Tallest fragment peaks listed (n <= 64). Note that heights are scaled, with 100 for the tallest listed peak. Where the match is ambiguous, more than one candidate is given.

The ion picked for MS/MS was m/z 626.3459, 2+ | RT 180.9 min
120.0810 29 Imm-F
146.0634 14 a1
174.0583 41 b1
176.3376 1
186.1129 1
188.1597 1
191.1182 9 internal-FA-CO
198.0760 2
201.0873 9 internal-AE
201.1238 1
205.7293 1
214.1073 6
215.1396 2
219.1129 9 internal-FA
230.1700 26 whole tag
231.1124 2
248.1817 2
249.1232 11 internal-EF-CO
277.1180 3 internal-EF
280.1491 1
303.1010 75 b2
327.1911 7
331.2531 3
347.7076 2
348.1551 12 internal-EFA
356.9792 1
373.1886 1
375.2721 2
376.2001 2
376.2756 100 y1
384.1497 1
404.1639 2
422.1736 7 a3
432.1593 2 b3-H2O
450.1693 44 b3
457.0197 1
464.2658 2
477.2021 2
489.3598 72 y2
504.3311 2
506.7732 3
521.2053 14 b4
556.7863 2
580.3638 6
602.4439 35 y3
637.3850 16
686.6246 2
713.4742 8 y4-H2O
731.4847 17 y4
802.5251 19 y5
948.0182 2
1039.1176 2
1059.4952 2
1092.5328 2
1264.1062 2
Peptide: (+42.01)-MEFAELIK(+229.16)
Conf.: 99%
PTMs: acetylation on the N-terminus and a TMT 6/10/11-plex tag on K8
Chemical formula: C55[13C]4H95N10[15N]O16S
Error: -0.9 ppm
Cleavages seen: 7 of 7
Protein match: Myotubularin-related protein 9 (MTMR9, Q96QG7)
Residues: 1-8
Observed mass: 1250.677 Da

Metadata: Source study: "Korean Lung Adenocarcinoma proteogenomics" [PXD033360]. Sample organism: Homo sapiens. Sample conditions: material: lung tissue; clinical group: never-smoker lung adenocarcinoma without EGFR or ALK alteration; extract: tryptic peptides, high-pH reversed-phase fraction, global proteome; fraction: 10. Digestion was done with trypsin. Fragment spectra were generated by HCD and measured on Q Exactive.